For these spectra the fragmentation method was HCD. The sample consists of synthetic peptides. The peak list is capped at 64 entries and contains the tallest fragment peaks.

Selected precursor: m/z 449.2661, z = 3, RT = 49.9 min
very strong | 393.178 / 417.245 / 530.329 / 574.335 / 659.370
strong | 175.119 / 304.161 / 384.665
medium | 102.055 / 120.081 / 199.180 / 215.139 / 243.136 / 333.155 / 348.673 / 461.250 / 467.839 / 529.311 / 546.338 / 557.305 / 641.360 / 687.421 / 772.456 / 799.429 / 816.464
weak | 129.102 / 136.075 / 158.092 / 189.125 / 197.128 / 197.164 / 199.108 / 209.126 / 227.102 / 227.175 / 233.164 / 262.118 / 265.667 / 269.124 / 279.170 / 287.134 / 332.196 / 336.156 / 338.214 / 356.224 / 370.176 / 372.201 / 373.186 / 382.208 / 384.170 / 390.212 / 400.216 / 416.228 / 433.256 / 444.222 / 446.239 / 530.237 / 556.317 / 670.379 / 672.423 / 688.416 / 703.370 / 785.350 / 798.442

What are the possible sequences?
{"KNFALLELLER": "99%"}

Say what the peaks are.
y1	175.119
y2	304.161
y3	417.245
y3(2+)	209.126
y4	530.329
y4(2+)	265.667
y5	659.370
y6	772.456
b3	390.212
b4	461.250
b5	574.335
b6	687.421
b7	816.464
y1-NH3	158.092
y2-NH3	287.134
y3-NH3	400.216
y5-H2O	641.360
b3-H2O	372.201
b3-NH3	373.186
b4-NH3	444.222
b5-NH3	557.305
b7-NH3	799.429
a4	433.256
a5	546.338
int LL-CO	199.180
int LE-CO	215.139
int LL	227.175
int LE	243.136
int NF	262.118
int FAL	332.196
int NFA	333.155
int NFAL	446.239
immonium E	102.055
immonium F	120.081

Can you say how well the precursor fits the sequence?
We calculate m/z 449.2661, so the error is 0.0 ppm.

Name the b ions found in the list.
b3, b4, b5, b6 and b7.